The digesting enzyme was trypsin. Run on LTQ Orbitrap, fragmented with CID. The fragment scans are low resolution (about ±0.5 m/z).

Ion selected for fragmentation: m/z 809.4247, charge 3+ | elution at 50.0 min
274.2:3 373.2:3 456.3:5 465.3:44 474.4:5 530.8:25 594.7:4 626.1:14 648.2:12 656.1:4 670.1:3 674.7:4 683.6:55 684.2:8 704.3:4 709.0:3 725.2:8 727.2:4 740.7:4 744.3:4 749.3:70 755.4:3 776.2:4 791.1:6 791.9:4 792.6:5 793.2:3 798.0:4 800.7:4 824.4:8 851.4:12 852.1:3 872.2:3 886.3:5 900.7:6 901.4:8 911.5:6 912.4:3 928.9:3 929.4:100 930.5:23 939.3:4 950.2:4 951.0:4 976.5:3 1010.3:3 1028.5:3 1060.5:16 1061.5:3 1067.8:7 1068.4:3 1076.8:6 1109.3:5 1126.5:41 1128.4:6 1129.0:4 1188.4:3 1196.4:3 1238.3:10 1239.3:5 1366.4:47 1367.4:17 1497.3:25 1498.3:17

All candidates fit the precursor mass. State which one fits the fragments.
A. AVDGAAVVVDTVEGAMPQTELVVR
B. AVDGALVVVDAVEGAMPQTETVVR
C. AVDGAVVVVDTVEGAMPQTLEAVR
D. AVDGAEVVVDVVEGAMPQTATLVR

B, sequence AVDGALVVVDAVEGAMPQTETVVR. Number of matched b and y ions: 5 for A, 25 for B, 3 for C and 2 for D.

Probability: 0.99
Labelled peaks: 274.2 y2, 373.2 y3, 465.3 y8(2+), 530.8 y9(2+), 594.7 y11(2+), 626.1 b7, 648.2 b14(2+), 674.7 b15-H2O(2+), 683.6 b15(2+), 704.3 y6, 725.2 b8, 744.3 y14(2+), 749.3 b16(2+), 798.0 b17(2+), 824.4 b9, 851.4 y16(2+), 900.7 y17(2+), 929.4 y8, 930.5 y8 isotope, 939.3 b10, 950.2 y18(2+), 1010.3 b11, 1060.5 y9, 1061.5 y9 isotope, 1076.8 b22(2+), 1109.3 b12, 1126.5 b23(2+), 1128.4 y22(2+), 1188.4 y11, 1238.3 b13, 1239.3 b13 isotope, 1366.4 b15, 1367.4 b15 isotope, 1497.3 b16, 1498.3 b16 isotope